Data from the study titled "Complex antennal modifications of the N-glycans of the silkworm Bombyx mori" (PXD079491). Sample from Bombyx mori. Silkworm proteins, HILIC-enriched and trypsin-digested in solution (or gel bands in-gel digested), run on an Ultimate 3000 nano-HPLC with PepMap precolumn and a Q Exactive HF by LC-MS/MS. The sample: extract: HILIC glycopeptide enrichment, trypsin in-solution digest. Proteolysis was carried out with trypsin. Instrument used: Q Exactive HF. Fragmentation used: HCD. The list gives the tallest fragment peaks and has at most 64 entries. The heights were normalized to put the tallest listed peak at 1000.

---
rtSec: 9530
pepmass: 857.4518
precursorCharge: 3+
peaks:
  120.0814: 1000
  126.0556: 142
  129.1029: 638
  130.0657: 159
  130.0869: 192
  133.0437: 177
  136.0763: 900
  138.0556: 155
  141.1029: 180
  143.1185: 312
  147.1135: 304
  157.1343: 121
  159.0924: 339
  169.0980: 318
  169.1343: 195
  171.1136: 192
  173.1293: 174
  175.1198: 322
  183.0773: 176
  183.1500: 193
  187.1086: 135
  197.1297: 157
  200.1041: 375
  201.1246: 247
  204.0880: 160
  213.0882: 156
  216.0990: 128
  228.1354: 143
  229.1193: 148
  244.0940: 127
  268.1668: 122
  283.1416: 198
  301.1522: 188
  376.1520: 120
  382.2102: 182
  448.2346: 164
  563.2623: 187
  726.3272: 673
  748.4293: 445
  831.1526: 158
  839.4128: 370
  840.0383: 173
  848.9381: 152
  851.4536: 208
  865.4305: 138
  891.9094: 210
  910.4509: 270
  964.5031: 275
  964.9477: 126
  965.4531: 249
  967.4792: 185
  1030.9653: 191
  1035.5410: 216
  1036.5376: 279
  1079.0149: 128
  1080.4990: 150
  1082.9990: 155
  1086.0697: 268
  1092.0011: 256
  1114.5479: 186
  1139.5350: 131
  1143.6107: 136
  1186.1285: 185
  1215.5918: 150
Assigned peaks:
147.11  y1 +K
1143.61  y11
1036.54  y20++
1086.07  y21++ +V
1186.13  y23++ +TV
200.10  b2 +AQ
301.15  b3 +T
129.10  y1-H2O
130.09  y1-NH3
183.08  b2-NH3
283.14  b3-H2O
382.21  b4-H2O
839.41  b8-NH3
851.45  parent-H2O+++
What it could be: {"AQTVVEVENLSSGLSSDVSGHLTIK": "highly likely"}
Formula: C109H184N30O41 | Calculated mass: 2569.3235 Da | Precursor mass error: +3.9 ppm | Explained intensity: 24% | Bond coverage: 6 of 24 | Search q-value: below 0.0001